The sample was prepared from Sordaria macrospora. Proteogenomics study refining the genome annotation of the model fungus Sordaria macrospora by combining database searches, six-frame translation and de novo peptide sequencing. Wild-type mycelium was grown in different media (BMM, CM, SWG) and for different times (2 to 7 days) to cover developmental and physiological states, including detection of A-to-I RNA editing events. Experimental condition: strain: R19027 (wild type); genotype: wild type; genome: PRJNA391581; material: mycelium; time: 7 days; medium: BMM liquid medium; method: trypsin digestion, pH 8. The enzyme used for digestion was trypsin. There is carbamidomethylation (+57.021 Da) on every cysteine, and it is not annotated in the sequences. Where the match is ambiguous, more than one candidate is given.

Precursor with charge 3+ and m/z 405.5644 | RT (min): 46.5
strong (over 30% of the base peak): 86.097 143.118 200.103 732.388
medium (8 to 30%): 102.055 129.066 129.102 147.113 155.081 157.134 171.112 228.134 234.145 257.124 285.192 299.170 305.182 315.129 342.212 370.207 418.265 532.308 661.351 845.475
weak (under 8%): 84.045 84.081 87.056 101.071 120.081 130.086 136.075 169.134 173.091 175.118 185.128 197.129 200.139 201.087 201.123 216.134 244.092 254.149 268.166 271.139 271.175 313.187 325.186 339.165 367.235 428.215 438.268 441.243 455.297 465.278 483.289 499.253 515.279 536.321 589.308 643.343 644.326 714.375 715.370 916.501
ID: GIGAAIAENLASK
Reliability: very high
Modifications: none
Formula: C52H91N15O18
Mass error: +3.9 ppm
Cleavages seen: 11 of 12
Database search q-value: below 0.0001
Taxon: Sordaria macrospora
Observed mass: 1213.671 Da
Peak labels: 84.045 -> imm E-18, 84.081 -> imm K-17, 86.097 -> imm L/I, 87.056 -> imm N, 101.071 -> internal-GA-28, 102.055 -> imm E, 129.066 -> internal-GA, 129.102 -> y1-18, 130.086 -> y1-17, 143.118 -> a2, 147.113 -> y1, 157.134 -> internal-AI-28, 171.112 -> b2, 173.091 -> internal-AE-28, 185.128 -> internal-AI, 200.103 -> internal-GAA, 200.139 -> a3, 201.087 -> internal-AE, 201.123 -> y4-17(2+), 216.134 -> y2-18, 228.134 -> b3, 234.145 -> y2, 244.092 -> internal-EN, 271.175 -> a4, 299.170 -> b4, 305.182 -> y3, 313.187 -> internal-IGAA, 315.129 -> internal-AEN, 342.212 -> a5, 370.207 -> b5, 418.265 -> y4, 428.215 -> internal-IAEN, 455.297 -> a6, 465.278 -> b6-18, 483.289 -> b6, 515.279 -> y5-17, 532.308 -> y5, 536.321 -> b7-18, 643.343 -> y6-18, 644.326 -> y6-17, 661.351 -> y6, 714.375 -> y7-18, 732.388 -> y7, 845.475 -> y8, 916.501 -> y9